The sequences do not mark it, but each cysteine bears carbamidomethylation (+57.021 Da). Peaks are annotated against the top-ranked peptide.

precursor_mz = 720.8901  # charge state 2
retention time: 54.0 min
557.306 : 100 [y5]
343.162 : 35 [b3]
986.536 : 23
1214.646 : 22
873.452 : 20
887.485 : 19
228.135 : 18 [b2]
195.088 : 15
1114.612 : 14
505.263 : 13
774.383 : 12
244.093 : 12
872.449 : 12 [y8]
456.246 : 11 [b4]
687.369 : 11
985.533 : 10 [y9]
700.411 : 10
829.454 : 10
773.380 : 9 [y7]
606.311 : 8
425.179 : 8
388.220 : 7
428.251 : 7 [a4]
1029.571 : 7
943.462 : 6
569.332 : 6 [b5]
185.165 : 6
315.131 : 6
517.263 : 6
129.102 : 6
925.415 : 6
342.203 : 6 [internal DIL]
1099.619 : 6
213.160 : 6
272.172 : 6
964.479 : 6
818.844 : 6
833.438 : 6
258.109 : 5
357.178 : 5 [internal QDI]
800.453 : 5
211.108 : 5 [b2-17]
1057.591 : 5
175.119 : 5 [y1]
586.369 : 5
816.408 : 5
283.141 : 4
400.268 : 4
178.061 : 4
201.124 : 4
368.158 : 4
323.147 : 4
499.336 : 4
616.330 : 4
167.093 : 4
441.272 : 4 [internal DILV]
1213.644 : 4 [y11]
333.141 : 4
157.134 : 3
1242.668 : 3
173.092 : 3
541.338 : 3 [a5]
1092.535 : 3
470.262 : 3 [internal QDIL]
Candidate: VQDILVTDPPTSR
Match probability: 0.99
Competing matches: nothing close
Modifications: none
Elemental formula: C62H105N17O22
Calculated mass: 1439.7620 Da
Explained intensity: 40%
Cleavages seen: 7 of 12
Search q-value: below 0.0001
Residues whose order the peaks leave open: V1-Q2, T7-D8, P9-S12

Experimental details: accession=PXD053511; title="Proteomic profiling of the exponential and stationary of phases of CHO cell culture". Sample: Cricetulus griseus. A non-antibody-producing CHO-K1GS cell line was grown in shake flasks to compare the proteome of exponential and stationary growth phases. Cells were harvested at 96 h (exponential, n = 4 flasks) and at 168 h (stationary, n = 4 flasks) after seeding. Conditions of this sample: strain: CHO-K1GS (non-antibody producing); material: cell pellet; medium: CD FortiCHO with 4 mM L-glutamine; treatment: cycloheximide before harvest; dose: 100 µg/ml for 5 min; time: 96 h (exponential phase). enzyme=trypsin. Mass spectrometer: Orbitrap Eclipse. Fragmentation method: HCD.